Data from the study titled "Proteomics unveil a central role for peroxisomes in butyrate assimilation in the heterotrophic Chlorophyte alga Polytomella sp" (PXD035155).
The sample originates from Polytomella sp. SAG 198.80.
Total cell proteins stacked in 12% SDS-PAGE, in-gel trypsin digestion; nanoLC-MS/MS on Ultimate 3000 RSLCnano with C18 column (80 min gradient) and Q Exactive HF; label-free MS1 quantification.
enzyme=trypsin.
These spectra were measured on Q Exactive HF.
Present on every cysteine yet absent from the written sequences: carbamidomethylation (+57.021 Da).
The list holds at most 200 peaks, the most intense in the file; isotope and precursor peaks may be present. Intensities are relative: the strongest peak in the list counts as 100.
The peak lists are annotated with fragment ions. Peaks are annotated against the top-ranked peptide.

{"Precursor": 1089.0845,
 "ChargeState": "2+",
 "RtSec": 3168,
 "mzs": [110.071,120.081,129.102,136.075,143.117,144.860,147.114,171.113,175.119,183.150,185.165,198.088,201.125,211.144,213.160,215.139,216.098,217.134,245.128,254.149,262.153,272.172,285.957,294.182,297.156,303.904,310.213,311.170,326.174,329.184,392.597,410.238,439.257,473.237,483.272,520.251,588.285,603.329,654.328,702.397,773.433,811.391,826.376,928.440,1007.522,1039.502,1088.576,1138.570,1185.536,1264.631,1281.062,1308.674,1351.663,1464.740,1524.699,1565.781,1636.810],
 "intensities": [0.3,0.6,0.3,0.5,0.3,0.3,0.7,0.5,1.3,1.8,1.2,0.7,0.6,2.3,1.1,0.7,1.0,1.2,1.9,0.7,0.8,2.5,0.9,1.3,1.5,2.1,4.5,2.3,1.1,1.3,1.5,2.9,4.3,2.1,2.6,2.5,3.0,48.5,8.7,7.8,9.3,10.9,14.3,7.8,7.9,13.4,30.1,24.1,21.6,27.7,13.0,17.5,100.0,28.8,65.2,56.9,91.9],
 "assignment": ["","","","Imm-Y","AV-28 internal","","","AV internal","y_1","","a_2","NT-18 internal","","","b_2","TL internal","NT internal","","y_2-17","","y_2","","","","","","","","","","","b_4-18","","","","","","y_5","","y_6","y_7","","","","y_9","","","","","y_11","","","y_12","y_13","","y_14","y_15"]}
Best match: IVNTLATLSEQYAAVPMLSR
ID confidence: 99%
Modifications: none
Chemical formula: C96H161N25O30S
Calculated mass: 2176.1562 Da
Mass error: -0.8 ppm
Share of listed intensity explained: 59%
Bonds covered: 12 of 19
Measured neutral mass: 2176.154 Da
Order not fixed by the main ion series: I1-V2, N3-L5, E10-Q11, Y12-A13, P16-L18